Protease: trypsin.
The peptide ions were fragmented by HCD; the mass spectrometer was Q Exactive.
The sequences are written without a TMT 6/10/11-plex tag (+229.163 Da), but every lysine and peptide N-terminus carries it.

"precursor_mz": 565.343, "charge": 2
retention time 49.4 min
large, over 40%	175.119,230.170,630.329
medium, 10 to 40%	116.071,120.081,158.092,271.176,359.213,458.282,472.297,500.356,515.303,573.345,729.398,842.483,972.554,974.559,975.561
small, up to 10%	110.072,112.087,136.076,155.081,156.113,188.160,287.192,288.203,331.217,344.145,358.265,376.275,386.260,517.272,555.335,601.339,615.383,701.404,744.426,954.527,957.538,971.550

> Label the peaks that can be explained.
{"175.119": "y1", "288.203": "y2", "500.356": "y4", "615.383": "y5", "744.426": "y6", "287.192": "b1", "386.260": "b2", "515.303": "b3", "630.329": "b4", "729.398": "b5", "842.483": "b6", "158.092": "y1-17", "271.176": "y2-17", "358.265": "a2", "701.404": "a5", "344.145": "internal-VED", "112.087": "immonium R-17", "230.170": "intact tag"}

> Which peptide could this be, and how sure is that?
{"GVEDVILR": "99%"}

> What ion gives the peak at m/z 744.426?
At m/z 744.426 the ion is y6, which denotes the last 6 residues (EDVILR), charge 1+.